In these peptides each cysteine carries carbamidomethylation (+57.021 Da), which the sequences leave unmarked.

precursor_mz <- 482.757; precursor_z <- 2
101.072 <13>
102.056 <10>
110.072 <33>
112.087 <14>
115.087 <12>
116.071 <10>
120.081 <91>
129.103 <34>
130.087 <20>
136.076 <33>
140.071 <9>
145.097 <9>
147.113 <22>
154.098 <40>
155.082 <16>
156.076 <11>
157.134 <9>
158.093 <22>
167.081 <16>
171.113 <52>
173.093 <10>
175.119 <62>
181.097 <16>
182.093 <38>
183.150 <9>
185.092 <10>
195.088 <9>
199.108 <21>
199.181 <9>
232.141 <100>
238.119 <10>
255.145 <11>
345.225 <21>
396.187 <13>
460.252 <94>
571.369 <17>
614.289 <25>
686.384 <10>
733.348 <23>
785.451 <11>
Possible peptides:
  ATEALGFQK, probability 0.55
Observed mass: 963.499 Da
Assignments:
ion	m/z
y(1)	147.11
b(2)	173.09
y(1)-H2O	129.10
y(1)-NH3	130.09
b(2)-H2O	155.08
a(2)	145.10
immonium Q	101.07
immonium E	102.06
immonium F	120.08

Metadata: The sample analysed here came from Neurospora crassa. Digestion of the proteins employed trypsin. Source instrument: Q Exactive.